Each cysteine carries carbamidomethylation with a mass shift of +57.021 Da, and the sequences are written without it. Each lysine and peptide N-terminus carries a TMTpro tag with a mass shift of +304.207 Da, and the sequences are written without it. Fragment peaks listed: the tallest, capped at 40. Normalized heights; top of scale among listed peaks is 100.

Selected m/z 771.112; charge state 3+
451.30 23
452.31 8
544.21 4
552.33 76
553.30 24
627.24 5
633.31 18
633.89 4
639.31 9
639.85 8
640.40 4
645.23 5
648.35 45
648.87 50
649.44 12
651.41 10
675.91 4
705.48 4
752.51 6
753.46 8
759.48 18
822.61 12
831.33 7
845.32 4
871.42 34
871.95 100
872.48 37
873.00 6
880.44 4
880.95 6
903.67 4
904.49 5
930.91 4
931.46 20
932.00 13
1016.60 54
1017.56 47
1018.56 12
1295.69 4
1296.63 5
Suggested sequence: ILEGWLPPYDATVTK
Confidence in the match: 90%
Modified residues: only the fixed ones | Molecular formula: C97[13C]14H173N19[15N]4O29 | Bond coverage: 6 of 14 | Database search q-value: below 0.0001 | Observed mass: 2310.314 Da | Order not fixed by the main ion series: I1-W5, P7-A11
Ion assignments:
* 451.30 = y1
* 452.31 = y1 isotope
* 552.33 = y2
* 553.30 = y2 isotope
* 639.31 = y9-H2O++
* 648.35 = y9++
* 651.41 = y3
* 752.51 = y4
* 871.42 = b13-H2O++
* 880.95 = b13++
* 903.67 = b5
* 931.46 = b14++
* 1016.60 = b6
* 1295.69 = y9

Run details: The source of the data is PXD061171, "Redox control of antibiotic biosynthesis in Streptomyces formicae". The sample is from Streptomyces formicae. The protease here was trypsin. Instrument = Orbitrap Eclipse; fragmentation = CID. Expect fragment mass errors of up to 0.5 m/z.